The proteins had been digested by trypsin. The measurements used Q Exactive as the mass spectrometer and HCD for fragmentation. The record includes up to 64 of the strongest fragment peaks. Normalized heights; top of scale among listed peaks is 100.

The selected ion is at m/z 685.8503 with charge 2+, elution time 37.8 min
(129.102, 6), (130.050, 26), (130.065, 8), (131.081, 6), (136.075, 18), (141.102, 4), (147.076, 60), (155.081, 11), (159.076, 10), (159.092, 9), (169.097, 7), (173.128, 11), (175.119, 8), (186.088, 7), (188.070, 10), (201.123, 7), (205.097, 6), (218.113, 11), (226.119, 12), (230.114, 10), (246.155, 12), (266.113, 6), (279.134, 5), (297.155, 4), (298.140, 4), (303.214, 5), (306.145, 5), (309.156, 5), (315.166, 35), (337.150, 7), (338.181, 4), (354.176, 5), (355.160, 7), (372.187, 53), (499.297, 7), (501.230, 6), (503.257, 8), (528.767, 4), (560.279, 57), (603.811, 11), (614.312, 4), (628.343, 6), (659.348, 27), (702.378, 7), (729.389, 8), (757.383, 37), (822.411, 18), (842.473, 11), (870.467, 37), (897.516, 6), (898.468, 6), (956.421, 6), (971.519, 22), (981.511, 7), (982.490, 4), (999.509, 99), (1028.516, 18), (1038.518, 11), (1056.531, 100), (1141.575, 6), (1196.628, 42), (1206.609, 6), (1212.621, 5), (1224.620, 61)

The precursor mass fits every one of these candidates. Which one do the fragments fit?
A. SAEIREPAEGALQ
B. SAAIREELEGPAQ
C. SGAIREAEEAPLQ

Candidate B.

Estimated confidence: very strong
Annotated peaks: y1-NH3 = 130.050, a2 = 131.081, int(PA-CO) = 141.102, y1 = 147.076, int(GP) = 155.081, b2 = 159.076, int(PA) = 169.097, y2 = 218.113, int(GPA) = 226.119, b3 = 230.114, y3-H2O = 297.155, y3-NH3 = 298.140, y3 = 315.166, y4-H2O = 354.176, y4-NH3 = 355.160, y4 = 372.187, b5 = 499.297, y5 = 501.230, b10²⁺ = 528.767, b12-H2O²⁺ = 603.811, y6 = 614.312, b6 = 628.343, a7 = 729.389, b7 = 757.383, a8 = 842.473, b8 = 870.467, a9 = 971.519, b9-NH3 = 982.490, b9 = 999.509, b10-H2O = 1038.518, b10 = 1056.531, y10 = 1141.575, a12 = 1196.628, b12-H2O = 1206.609, y11 = 1212.621, b12 = 1224.620